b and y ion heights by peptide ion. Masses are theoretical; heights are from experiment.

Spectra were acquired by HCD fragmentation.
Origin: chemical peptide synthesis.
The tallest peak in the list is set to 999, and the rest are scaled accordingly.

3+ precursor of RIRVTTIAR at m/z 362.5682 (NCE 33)
[
175.119; 999 [y1]
180.124; 20 [y3++]
213.650; 360 [b3++]
230.648; 30 [y4++]
246.156; 569 [y2]
270.192; 250 [b2]
313.708; 40 [b5++]
359.240; 649 [y3]
364.232; 340 [b6++]
408.756; 120 [y7++]
420.774; 250 [b7++]
456.293; 230 [b8++]
460.288; 849 [y4]
465.298; 719 [y8++]
561.336; 559 [y5]
660.404; 240 [y6]
727.457; 30 [b6]
]

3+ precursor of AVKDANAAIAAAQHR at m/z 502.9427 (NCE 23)
[
171.113; 202 [b2]
175.119; 114 [y1]
256.140; 63 [y4++]
291.659; 240 [y5++]
299.208; 25 [b3]
300.161; 25 [b6++]
312.178; 114 [y2]
327.178; 569 [y6++]
335.680; 291 [b7++]
371.198; 506 [b8++]
383.720; 379 [y7++]
414.235; 63 [b4]
419.238; 101 [y8++]
427.740; 455 [b9++]
440.236; 240 [y3]
454.757; 63 [y9++]
463.259; 405 [b10++]
485.272; 25 [b5]
498.777; 177 [b11++]
511.274; 569 [y4]
511.778; 38 [y10++]
534.296; 38 [b12++]
547.297; 101 [y11++]
582.311; 734 [y5]
599.315; 63 [b6]
604.810; 480 [y12++]
653.348; 999 [y6]
666.855; 51 [b14++]
668.858; 771 [y13++]
670.352; 253 [b7]
718.392; 25 [y14++]
741.389; 645 [b8]
766.432; 278 [y7]
837.469; 51 [y8]
854.473; 139 [b9]
925.510; 38 [b10]
996.547; 13 [b11]
]

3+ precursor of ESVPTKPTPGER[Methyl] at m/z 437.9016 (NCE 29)
[
189.135; 70 [y1]
217.082; 100 [b2]
236.629; 270 [y4++]
318.177; 110 [y2]
335.680; 60 [y6++]
375.199; 120 [y3]
399.727; 260 [y7++]
450.251; 80 [y8++]
472.251; 400 [y4]
498.777; 939 [y9++]
548.311; 90 [y10++]
573.299; 50 [y5]
591.828; 30 [y11++]
670.352; 999 [y6]
798.447; 70 [y7]
899.495; 50 [y8]
]

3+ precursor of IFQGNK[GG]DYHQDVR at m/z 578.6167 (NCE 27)
[
175.119; 80 [y1]
261.160; 290 [b2]
274.187; 779 [y2]
327.670; 30 [y5++]
389.214; 140 [y3]
409.201; 180 [y6++]
466.715; 30 [y7++]
517.273; 150 [y4]
560.283; 10 [b5]
587.784; 70 [y8++]
644.805; 120 [y9++]
654.332; 110 [y5]
673.318; 999 [y10++]
730.831; 70 [b11++]
737.345; 559 [y11++]
810.879; 619 [y12++]
817.395; 100 [y6]
917.448; 30 [b7]
932.422; 70 [y7]
1174.560; 10 [y8]
1345.624; 20 [y10]
]

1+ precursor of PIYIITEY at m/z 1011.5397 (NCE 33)
[
211.144; 330 [b2]
374.207; 999 [b3]
412.171; 20 [y3]
487.292; 450 [b4]
600.376; 70 [b5]
701.423; 30 [b6]
830.466; 20 [b7]
]

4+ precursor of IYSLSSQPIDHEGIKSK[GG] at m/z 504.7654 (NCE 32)
[
261.156; 80 [y1]
277.155; 90 [b2]
348.188; 120 [y2]
364.187; 80 [b3]
388.219; 40 [y6++]
456.749; 40 [y7++]
476.283; 70 [y3]
477.271; 30 [b4]
514.262; 70 [y8++]
564.303; 30 [b5]
570.804; 40 [y9++]
589.367; 30 [y4]
619.330; 579 [y10++]
646.388; 70 [y5]
714.344; 999 [b13++]
726.876; 40 [y12++]
770.392; 130 [y13++]
770.886; 100 [b14++]
775.431; 50 [y6]
779.393; 10 [b7]
826.934; 20 [y14++]
878.449; 30 [b16++]
912.490; 60 [y7]
1027.517; 70 [y8]
1237.654; 40 [y10]
]

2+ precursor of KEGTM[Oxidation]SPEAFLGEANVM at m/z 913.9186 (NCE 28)
[
150.058; 70 [y1]
249.127; 180 [y2]
363.170; 80 [y3]
416.214; 60 [b4]
434.207; 60 [y4]
474.211; 50 [b9++]
547.745; 110 [b10++]
563.249; 130 [y5]
604.287; 190 [b11++]
620.271; 50 [y6]
632.798; 170 [b12++]
650.281; 200 [b6]
697.319; 390 [b13++]
732.837; 380 [b14++]
733.355; 220 [y7]
789.859; 350 [b15++]
839.393; 999 [b16++]
876.377; 140 [b8]
947.414; 270 [b9]
1094.482; 509 [b10]
1177.556; 80 [y11]
1207.566; 549 [b11]
1264.588; 170 [y12]
1393.630; 120 [b13]
1464.667; 100 [b14]
]